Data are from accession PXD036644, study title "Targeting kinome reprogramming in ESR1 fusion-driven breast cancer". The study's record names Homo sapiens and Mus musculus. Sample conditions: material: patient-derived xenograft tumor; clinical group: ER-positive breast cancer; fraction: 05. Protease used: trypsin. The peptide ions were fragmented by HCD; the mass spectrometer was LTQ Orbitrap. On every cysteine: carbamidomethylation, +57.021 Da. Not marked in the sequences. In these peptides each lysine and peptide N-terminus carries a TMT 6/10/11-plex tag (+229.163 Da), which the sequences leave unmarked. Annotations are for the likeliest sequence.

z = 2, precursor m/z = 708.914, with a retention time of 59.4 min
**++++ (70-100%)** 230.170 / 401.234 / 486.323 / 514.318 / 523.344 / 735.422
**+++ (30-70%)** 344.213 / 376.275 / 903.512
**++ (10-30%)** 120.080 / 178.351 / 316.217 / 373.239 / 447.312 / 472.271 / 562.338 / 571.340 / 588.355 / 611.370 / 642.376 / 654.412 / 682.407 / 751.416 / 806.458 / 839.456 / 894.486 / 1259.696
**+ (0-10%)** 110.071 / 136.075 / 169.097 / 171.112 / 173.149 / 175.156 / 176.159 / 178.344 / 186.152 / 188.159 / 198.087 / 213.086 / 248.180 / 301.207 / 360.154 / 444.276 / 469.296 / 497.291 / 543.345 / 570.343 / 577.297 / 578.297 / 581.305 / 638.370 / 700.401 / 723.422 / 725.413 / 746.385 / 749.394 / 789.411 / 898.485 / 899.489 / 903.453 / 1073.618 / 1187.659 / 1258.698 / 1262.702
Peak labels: {"y1 +K": 376.275, "y2 +F": 523.344, "y3 +D": 638.370, "y4 +P": 735.422, "y5 +A": 806.458, "y6 +P": 903.512, "y8 +GL": 1073.618, "b1 +N": 344.213, "b2 +G": 401.234, "b3 +L": 514.318, "b4 +P": 611.370, "b5 +A": 682.407, "b7 +PD": 894.486, "b3-17": 497.291, "a1": 316.217, "a2": 373.239, "a3": 486.323, "a5": 654.412, "precursor-17^2": 700.401, "internal-PA": 169.097, "internal-GL": 171.112, "internal-PD": 213.086, "internal-PDF": 360.154, "Imm-F": 120.080, "tag ion": 230.170}
Plausible peptides:
  NGLPAPDFK, firm
Calculated monoisotopic mass: 1415.8178 Da; Share of listed intensity explained: 71%; Backbone bonds with an ion: 8 of 8; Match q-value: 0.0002; From protein: Kinesin-like protein KIF21A (KIF21A, Q7Z4S6); Residues: 135-143; Taxon: Homo sapiens